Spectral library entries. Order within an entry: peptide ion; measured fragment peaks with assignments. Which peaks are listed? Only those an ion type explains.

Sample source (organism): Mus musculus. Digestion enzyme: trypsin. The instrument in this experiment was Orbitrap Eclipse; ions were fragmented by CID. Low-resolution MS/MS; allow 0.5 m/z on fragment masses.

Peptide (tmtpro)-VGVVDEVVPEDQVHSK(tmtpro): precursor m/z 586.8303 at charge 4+
415.39 = 18 "y8+++"; 448.44 = 9 "y9+++"; 452.26 = 10 "b6++ or y5++"; 502.00 = 60 "b7++"; 551.56 = 100 "b8++";
560.44 = 6 "b3"; 622.14 = 71 "y8++"; 659.41 = 3 "b4"; 672.17 = 50 "y9++"; 721.35 = 4 "y10++";
843.83 = 3 "y12++"; 903.59 = 7 "b6"; 1002.57 = 4 "b7"; 1003.56 = 3 "b7 isotope"; 1101.81 = 3 "b8";
1102.72 = 1 "b8 isotope"
Estimated confidence: confident, 99%

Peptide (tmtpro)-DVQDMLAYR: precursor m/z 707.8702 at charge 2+
420.38 = 12 "b1"; 421.21 = 3 "b1 isotope"; 647.27 = 16 "b3"; 648.19 = 8 "b3 isotope"; 653.35 = 100 "y5";
654.53 = 9 "y5 isotope"; 699.07 = 16 "parent-H2O++"; 762.33 = 83 "b4"; 768.25 = 2 "y6"; 893.45 = 3 "b5";
896.36 = 14 "y7"; 995.42 = 48 "y8"; 996.48 = 9 "y8 isotope"; 1077.59 = 16 "b7"; 1240.54 = 11 "b8"
Estimated confidence: confident, 99%

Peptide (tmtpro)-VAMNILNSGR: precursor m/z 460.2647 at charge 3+
319.22 = 7 "y3"; 330.21 = 4 "y6++"; 360.72 = 9 "b4++"; 417.29 = 100 "b5++"; 433.22 = 43 "y4";
473.91 = 27 "b6++"; 475.34 = 3 "b2"; 546.31 = 58 "y5"; 547.50 = 8 "y5 isotope"; 659.48 = 4 "y6";
720.36 = 30 "b4"; 721.43 = 6 "b4 isotope"; 833.61 = 10 "b5"
Estimated confidence: confident, 99%

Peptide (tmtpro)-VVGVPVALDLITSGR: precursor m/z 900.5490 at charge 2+
376.25 = 11 "a1"; 404.21 = 32 "b1"; 503.38 = 23 "b2"; 560.34 = 26 "b3"; 646.31 = 28 "y6";
659.39 = 43 "b4"; 761.45 = 5 "y7"; 891.60 = 3 "parent-H2O++"; 1141.61 = 100 "y11"; 1142.57 = 20 "y11 isotope";
1154.83 = 23 "b9"; 1240.70 = 7 "y12"; 1267.84 = 4 "b10"; 1297.71 = 28 "y13"; 1298.70 = 9 "y13 isotope";
1380.91 = 3 "b11"; 1396.81 = 63 "y14"
Estimated confidence: confident, 99%

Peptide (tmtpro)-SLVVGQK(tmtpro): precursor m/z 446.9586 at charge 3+
290.23 = 44 "y2++"; 318.73 = 90 "y3++"; 352.40 = 62 "b4++"; 368.33 = 69 "y4++"; 380.86 = 74 "b5++";
441.03 = 20 "parent-H2O+++"; 451.31 = 39 "y1"; 452.44 = 7 "y1 isotope"; 579.42 = 27 "y2"; 604.34 = 100 "b3";
605.53 = 15 "b3 isotope"; 619.29 = 8 "y3-NH3"; 636.37 = 25 "y3"; 637.48 = 8 "y3 isotope"; 703.39 = 71 "b4";
704.48 = 21 "b4 isotope"; 735.36 = 4 "y4"; 760.39 = 20 "b5"; 761.39 = 9 "b5 isotope"
Estimated confidence: confident, 99%